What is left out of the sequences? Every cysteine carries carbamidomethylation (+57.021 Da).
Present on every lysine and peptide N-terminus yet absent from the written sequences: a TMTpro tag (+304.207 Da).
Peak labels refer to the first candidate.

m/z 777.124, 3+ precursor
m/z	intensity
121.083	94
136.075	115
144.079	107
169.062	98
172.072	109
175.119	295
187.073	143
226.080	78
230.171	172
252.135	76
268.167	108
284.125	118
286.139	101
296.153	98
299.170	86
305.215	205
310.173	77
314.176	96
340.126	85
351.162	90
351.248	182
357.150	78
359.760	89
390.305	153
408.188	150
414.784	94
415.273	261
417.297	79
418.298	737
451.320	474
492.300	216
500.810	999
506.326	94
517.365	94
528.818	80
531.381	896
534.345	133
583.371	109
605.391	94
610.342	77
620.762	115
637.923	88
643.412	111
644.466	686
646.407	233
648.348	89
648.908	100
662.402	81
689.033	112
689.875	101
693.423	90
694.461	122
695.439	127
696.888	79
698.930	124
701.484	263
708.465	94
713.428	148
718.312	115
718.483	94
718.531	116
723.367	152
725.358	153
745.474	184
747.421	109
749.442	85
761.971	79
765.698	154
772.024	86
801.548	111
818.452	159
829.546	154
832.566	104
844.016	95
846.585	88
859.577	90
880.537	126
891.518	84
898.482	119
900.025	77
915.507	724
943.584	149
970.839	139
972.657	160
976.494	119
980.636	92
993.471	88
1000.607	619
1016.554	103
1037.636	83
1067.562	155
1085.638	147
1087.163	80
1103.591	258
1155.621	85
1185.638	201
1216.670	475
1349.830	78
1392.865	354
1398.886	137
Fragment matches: 175.119 [y1 +R], 648.348 [y5], 747.421 [y6 +V], 818.452 [y7 +A], 915.507 [y8 +P], 1016.554 [y9 +T], 1103.591 [y10 +S], 1216.670 [y11 +L], 418.298 [b1 +L], 531.381 [b2 +I], 644.466 [b3 +I], 701.484 [b4 +G], 829.546 [b5 +Q], 943.584 [b6 +N], 1000.607 [b7 +G], 898.482 [y8-NH3], 390.305 [a1], 801.548 [a5], 268.167 [int(PAV)], 286.139 [int(STP)], 299.170 [int(IGQ)], 357.150 [int(GQNG)], 305.215 [whole tag]
Peptide: LIIGQNGILSTPAVSCIIR
Assignment confidence: 99%
PTMs: only the fixed ones
Cleavages seen: 15 of 18
From protein: Phosphoglucomutase-like protein 5 (PGM5, Q15124)
Species: Homo sapiens

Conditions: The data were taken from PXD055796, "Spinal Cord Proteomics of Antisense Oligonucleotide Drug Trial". This one is from Homo sapiens. The sample: run type: fraction series; material: spinal cord tissue; extract: high-pH reversed-phase peptide fraction; fraction: 43. Protease for the digest: trypsin. Spectra were acquired by HCD fragmentation; the instrument was Orbitrap Astral.